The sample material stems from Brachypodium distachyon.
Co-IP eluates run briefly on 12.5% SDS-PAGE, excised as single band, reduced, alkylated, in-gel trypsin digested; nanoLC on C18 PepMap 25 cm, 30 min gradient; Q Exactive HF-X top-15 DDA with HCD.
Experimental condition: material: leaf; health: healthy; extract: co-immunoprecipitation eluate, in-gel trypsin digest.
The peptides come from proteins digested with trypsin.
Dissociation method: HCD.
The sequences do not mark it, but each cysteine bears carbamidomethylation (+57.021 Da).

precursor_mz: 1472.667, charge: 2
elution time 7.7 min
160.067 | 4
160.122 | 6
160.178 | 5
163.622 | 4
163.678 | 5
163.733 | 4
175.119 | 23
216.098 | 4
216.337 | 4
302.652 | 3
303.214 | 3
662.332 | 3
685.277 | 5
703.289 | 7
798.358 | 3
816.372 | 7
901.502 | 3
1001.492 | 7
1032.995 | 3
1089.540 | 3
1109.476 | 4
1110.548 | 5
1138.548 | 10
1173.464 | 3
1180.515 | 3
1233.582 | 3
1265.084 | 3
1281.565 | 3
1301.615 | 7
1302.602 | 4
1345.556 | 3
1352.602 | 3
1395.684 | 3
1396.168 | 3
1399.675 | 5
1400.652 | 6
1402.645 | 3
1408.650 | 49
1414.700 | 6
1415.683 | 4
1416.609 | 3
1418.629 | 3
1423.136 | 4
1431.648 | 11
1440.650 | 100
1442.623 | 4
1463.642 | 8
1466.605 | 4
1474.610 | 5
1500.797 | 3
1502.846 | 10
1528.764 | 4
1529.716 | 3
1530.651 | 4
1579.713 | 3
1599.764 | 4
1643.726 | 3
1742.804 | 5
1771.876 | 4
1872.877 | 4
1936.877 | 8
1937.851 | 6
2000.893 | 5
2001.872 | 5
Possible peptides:
  SQAETGEIKGHYLNATAGTCEEM[Oxidation]M[Oxidation]KR [confident]
Formula: C119H194N36O45S3
Calculated monoisotopic mass: 2943.3161 Da
Intensity explained: 34%
Cleavages seen: 14 of 25
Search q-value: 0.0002
Observed mass: 2943.319 Da
Ion assignments:
160.067 | 4 ?
160.122 | 6 ?
160.178 | 5 ?
163.622 | 4 ?
163.678 | 5 ?
163.733 | 4 ?
175.119 | 23 y1
216.098 | 4 b2
216.337 | 4 ?
302.652 | 3 ?
303.214 | 3 y2
662.332 | 3 y5-CH4SO
685.277 | 5 b7-H2O
703.289 | 7 b7
798.358 | 3 b8-H2O
816.372 | 7 b8
901.502 | 3 ?
1001.492 | 7 b10
1032.995 | 3 ?
1089.540 | 3 ?
1109.476 | 4 y9-CH4SO
1110.548 | 5 a11
1138.548 | 10 b11
1173.464 | 3 y9
1180.515 | 3 y10-CH4SO
1233.582 | 3 ?
1265.084 | 3 y22++
1281.565 | 3 y11-CH4SO
1301.615 | 7 b12
1302.602 | 4 ?
1345.556 | 3 y11
1352.602 | 3 y12-CH4SO
1395.684 | 3 ?
1396.168 | 3 ?
1399.675 | 5 ?
1400.652 | 6 ?
1402.645 | 3 ?
1408.650 | 49 ?
1414.700 | 6 b13
1415.683 | 4 ?
1416.609 | 3 y12
1418.629 | 3 ?
1423.136 | 4 ?
1431.648 | 11 ?
1440.650 | 100 ?
1442.623 | 4 ?
1463.642 | 8 parent-H2O++
1466.605 | 4 ?
1474.610 | 5 ?
1500.797 | 3 ?
1502.846 | 10 ?
1528.764 | 4 b14
1529.716 | 3 ?
1530.651 | 4 y13
1579.713 | 3 ?
1599.764 | 4 b15
1643.726 | 3 y14
1742.804 | 5 ?
1771.876 | 4 b17
1872.877 | 4 ?
1936.877 | 8 y17-CH4SO
1937.851 | 6 ?
2000.893 | 5 y17
2001.872 | 5 ?